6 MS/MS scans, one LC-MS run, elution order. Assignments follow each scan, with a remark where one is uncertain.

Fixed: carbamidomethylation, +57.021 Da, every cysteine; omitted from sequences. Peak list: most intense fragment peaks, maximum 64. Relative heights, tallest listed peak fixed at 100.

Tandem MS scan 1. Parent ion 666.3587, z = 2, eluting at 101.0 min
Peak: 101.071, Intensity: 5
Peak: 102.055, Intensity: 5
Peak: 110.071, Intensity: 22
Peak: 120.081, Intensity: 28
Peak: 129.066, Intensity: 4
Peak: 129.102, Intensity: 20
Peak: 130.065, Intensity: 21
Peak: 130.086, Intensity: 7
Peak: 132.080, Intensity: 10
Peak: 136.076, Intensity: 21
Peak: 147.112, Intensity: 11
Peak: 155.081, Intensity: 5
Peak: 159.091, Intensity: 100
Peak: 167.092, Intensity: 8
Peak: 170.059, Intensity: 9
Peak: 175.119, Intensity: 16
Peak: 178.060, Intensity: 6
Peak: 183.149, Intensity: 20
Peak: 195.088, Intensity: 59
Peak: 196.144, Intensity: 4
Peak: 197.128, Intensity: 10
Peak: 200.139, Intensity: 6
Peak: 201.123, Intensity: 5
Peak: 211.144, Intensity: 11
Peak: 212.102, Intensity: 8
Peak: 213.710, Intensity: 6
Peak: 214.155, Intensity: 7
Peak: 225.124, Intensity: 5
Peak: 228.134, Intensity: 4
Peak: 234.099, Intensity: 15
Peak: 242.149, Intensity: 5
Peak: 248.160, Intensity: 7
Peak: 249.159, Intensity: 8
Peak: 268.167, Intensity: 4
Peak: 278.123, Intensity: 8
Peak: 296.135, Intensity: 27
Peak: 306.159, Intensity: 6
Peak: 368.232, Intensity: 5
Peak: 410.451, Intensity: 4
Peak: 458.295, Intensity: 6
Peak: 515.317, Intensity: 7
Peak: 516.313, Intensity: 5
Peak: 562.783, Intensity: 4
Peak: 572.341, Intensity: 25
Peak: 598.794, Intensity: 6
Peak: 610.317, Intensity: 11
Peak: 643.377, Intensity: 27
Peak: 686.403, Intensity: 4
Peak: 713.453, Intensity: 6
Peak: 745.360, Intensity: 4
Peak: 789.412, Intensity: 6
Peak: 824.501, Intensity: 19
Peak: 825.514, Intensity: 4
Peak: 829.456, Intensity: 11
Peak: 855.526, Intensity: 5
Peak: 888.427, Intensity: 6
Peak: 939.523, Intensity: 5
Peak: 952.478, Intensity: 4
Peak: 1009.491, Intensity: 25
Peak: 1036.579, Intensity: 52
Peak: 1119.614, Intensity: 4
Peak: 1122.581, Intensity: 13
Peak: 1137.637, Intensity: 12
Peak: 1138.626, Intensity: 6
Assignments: b2 at 195.088 | y8 at 1036.579 | immonium F at 120.081 | b3 at 296.135 | immonium H at 110.071 | immonium Y at 136.076 | y6 at 824.501 | y1 at 175.119 | y9 at 1137.637 | a2 at 167.092 | b3-H2O at 278.123 | y7 at 939.523 | y9-H2O at 1119.614
Candidates:
1. GHTPDYIFLLR | 0.99
Precursor neutral mass: 1330.703 Da
Peptide ends: one end was not made by the enzyme

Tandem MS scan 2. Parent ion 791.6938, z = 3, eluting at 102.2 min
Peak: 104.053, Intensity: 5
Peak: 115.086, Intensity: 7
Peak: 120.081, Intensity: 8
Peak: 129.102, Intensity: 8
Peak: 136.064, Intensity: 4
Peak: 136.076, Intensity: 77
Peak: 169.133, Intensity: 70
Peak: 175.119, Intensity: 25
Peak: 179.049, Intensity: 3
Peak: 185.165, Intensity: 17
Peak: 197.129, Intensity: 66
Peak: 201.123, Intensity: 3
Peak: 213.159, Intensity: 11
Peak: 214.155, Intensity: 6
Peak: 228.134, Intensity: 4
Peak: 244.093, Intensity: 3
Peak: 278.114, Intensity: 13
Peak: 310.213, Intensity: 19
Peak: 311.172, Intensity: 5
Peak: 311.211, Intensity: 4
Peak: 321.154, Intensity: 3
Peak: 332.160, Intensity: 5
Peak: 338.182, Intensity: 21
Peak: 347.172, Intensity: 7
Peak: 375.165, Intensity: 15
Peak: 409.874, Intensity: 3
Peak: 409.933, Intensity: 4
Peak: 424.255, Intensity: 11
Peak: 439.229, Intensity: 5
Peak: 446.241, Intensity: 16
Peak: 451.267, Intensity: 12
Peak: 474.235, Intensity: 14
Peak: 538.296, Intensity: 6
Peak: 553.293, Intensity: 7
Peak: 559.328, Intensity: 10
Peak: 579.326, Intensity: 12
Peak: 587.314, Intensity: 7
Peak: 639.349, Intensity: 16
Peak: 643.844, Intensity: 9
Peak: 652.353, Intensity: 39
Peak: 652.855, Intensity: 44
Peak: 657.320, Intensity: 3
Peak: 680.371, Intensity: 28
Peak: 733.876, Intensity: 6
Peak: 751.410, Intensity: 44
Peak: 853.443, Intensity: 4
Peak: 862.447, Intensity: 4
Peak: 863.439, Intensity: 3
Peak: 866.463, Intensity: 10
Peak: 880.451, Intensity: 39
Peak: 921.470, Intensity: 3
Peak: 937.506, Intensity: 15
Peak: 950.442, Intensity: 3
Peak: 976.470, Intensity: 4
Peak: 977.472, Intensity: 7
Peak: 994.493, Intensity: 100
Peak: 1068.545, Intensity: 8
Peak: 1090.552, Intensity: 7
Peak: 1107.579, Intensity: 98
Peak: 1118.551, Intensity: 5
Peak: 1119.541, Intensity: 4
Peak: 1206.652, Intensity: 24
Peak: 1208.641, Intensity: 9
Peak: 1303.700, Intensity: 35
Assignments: immonium Y at 136.076 | y1 at 175.119 | y2 at 338.182 | a2 at 185.165 | y5 at 639.349 | y8 at 937.506 | b2 at 213.159 | y7 at 866.463 | y9 at 1068.545 | y4 at 538.296 | immonium M at 104.053 | y5-H2O²⁺ at 311.172 | y3 at 439.229 | y2-NH3 at 321.154
Candidates:
1. LVEAEDNMNCQMANITVTYR at M+1 | 0.90
Precursor neutral mass: 2372.060 Da (M+1 peak)

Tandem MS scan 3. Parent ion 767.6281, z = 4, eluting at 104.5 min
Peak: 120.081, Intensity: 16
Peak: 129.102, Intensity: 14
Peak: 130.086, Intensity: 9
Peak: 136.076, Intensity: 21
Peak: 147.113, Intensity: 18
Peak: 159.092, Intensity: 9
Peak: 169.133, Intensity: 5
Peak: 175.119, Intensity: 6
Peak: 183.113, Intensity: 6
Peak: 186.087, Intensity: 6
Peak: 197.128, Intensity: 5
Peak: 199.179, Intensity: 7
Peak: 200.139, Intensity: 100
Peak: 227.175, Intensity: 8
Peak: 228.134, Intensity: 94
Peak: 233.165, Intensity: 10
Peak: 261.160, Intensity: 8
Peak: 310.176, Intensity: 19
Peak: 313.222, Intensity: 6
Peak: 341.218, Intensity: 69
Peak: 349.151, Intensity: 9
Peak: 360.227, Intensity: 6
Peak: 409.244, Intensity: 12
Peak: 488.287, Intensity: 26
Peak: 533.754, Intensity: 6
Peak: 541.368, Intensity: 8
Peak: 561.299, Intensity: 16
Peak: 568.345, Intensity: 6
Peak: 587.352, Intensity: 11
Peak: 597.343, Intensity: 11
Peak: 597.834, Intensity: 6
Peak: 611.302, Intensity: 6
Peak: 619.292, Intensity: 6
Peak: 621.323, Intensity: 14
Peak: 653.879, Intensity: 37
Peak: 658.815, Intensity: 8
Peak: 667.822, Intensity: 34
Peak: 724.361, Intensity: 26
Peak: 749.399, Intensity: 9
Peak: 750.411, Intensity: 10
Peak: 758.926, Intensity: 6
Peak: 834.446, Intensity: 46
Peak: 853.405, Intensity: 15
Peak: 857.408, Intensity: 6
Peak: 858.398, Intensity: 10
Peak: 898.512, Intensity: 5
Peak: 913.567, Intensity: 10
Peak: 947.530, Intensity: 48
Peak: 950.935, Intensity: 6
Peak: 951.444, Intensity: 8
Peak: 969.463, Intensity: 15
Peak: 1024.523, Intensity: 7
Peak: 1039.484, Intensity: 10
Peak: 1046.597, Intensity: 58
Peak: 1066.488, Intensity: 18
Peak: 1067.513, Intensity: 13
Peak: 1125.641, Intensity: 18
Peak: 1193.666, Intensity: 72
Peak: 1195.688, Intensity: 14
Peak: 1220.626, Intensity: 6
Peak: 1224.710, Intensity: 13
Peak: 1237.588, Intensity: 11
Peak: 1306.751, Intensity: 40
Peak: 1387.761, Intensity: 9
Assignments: no assignments
Candidates: no reliable match
Precursor neutral mass: 3066.483 Da

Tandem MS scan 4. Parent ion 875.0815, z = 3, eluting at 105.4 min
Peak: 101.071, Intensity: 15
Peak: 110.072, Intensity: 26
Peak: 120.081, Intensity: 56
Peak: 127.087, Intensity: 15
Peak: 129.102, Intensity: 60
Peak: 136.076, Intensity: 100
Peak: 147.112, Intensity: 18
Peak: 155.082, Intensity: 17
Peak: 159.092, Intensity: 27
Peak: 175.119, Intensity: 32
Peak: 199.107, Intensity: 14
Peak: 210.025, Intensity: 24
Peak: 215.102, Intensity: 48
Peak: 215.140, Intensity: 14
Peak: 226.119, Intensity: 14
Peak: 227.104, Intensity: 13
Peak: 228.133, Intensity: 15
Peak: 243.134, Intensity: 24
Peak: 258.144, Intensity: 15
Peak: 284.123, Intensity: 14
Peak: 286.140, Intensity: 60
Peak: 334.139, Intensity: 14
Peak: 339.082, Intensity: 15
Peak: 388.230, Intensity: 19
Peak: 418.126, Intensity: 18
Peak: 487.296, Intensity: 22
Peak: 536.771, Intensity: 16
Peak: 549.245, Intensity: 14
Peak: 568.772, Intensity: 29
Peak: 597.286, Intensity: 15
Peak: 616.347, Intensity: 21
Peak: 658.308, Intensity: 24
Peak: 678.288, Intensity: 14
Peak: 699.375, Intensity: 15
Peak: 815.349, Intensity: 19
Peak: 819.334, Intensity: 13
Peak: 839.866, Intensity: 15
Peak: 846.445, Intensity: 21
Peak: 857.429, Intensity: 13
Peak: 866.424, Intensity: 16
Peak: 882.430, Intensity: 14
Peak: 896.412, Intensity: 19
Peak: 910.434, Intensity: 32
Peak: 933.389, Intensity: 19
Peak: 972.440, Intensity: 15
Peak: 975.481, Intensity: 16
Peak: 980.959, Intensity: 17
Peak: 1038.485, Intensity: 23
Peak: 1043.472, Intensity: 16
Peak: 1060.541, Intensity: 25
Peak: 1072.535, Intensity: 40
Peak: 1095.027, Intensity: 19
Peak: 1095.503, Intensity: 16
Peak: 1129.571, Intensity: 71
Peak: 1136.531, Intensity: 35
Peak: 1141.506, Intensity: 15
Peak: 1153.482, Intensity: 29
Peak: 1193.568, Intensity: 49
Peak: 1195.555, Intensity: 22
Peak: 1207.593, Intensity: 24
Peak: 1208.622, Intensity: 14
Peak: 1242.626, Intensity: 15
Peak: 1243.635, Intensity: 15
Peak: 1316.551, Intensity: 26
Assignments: immonium Y at 136.076 | y1-H2O at 129.102 | b3 at 286.140 | immonium F at 120.081 | b2 at 215.102 | y7-H2O at 910.434 | immonium H at 110.072 | y17²⁺ at 1038.485 | y20-NH3²⁺ at 1195.555 | y18²⁺ at 1095.027 | y6 at 815.349 | y1 at 147.112 | y16²⁺ at 980.959 | a3 at 258.144 | immonium Q at 101.071 | y16-NH3²⁺ at 972.440 | y4 at 549.245 | y5 at 678.288 | int DAF at 334.139
Candidates:
1. VDAFLDGLINYDKDNIHENCQK at M+2 | 0.80
2. VDAFLDGLINYDKDN[Deamidated]IHENCQK at M+1 | 0.05
Precursor neutral mass: 2622.223 Da (M+2 peak)

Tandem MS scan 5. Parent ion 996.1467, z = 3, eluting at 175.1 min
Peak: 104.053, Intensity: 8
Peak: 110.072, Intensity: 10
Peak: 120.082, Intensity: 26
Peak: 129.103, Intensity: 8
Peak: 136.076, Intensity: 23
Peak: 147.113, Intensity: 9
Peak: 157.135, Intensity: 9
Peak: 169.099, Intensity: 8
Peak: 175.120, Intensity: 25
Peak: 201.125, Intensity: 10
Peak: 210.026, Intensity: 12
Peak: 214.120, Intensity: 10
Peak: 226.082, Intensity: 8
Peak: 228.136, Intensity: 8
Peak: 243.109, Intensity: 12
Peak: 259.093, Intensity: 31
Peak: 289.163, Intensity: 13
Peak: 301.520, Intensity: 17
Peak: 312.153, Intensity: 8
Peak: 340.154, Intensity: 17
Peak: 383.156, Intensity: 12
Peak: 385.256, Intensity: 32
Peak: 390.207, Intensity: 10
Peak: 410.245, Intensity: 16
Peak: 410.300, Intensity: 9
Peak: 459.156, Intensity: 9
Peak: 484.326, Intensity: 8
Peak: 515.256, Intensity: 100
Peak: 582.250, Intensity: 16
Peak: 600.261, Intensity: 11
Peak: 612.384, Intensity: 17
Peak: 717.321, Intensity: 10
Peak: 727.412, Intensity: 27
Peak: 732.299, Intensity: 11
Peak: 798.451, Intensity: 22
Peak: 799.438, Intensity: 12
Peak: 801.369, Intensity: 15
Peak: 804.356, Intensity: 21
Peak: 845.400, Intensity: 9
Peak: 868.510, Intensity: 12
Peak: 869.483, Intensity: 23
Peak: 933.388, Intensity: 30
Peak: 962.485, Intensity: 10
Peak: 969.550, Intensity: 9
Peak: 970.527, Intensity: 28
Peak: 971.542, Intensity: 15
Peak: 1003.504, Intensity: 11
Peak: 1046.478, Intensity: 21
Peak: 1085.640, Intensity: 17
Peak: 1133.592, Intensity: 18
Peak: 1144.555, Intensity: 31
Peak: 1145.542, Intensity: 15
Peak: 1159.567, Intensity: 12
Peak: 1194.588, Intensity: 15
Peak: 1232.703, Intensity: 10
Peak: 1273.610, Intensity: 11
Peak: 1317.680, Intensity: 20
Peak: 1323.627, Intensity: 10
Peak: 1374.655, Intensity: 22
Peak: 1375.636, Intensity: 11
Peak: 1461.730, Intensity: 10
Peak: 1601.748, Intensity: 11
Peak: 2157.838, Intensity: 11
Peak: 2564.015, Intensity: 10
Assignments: y3 at 385.256 | y9 at 970.527 | y6 at 727.412 | immonium F at 120.082 | y1 at 175.120 | y8 at 869.483 | immonium Y at 136.076 | y7 at 798.451 | y12 at 1317.680 | y10 at 1133.592 | y5 at 612.384 | immonium M at 104.053
Candidates:
1. GFM[Oxidation]DNALLVFTTDNGGPSYTAAN[Deamidated]NLPLR | 0.75
2. GFMDNALLVFTTDNGGP[Oxidation]SYTAAN[Deamidated]NLPLR | 0.15
Precursor neutral mass: 2985.418 Da

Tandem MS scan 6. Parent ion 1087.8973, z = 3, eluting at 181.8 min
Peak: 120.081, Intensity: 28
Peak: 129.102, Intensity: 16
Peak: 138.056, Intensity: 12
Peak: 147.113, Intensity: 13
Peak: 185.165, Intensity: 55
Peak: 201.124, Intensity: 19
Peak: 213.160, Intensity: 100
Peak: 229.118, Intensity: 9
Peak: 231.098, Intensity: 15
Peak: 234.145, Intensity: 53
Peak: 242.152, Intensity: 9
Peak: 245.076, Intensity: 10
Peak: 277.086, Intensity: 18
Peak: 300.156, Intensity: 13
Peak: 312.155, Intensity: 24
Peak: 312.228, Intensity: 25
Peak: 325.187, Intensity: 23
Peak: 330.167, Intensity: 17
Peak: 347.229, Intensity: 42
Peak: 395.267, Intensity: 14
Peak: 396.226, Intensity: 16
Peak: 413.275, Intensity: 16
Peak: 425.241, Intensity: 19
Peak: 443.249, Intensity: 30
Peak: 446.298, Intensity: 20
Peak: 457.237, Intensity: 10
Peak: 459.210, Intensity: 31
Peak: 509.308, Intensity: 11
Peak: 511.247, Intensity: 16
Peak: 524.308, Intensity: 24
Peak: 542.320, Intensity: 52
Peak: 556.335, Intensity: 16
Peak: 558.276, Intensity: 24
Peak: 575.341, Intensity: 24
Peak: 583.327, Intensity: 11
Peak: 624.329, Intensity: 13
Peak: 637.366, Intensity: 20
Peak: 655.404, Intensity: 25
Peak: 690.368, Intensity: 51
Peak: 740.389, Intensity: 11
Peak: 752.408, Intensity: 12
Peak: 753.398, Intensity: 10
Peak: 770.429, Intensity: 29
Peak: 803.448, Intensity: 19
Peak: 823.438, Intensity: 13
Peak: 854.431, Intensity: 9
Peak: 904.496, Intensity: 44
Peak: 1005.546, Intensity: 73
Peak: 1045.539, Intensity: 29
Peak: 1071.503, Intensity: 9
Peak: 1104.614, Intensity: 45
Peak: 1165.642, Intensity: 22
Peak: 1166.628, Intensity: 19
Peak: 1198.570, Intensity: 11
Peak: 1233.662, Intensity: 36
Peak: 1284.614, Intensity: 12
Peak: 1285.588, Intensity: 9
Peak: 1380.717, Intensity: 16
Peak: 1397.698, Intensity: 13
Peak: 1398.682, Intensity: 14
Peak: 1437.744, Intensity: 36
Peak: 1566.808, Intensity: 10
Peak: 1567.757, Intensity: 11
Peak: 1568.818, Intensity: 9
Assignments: b2 at 213.160 | y9 at 1005.546 | a2 at 185.165 | y2 at 234.145 | y6 at 690.368 | y10 at 1104.614 | y8 at 904.496 | y3 at 347.229 | y11 at 1233.662 | y13 at 1437.744 | int TEID at 459.210 | immonium F at 120.081 | y5 at 575.341 | int EVT-H2O at 312.155 | y4 at 446.298 | int VT at 201.124 | y7 at 803.448 | int EVT at 330.167 | y12 at 1380.717 | y1-H2O at 129.102 | b5 at 556.335 | int TE at 231.098 | int IN[Deamidated]A at 300.156 | y1 at 147.113 | int DE at 245.076 | int ID at 229.118 | int LQ at 242.152
Candidates:
1. VIITEIDPIN[Deamidated]ALQAAMEGFEVTTIDEVISK at M+1 | 0.65
2. VIITEIDPINALQ[Deamidated]AAMEGFEVTTIDEVISK at M+1 | 0.20
3. VIITEIDPINALQAAMEGFEVTTIDEVISK at M+2 | 0.05
Precursor neutral mass: 3260.670 Da (M+1 peak)

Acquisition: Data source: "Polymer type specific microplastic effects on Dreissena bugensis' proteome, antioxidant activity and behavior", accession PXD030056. Organism: Dreissena rostriformis bugensis. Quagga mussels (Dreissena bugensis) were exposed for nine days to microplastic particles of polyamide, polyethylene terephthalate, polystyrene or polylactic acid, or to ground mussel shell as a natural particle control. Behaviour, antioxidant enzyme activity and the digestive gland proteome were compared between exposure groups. The sample: material: digestive gland. Protein digestion was performed with trypsin. Data acquired on Q Exactive HF-X.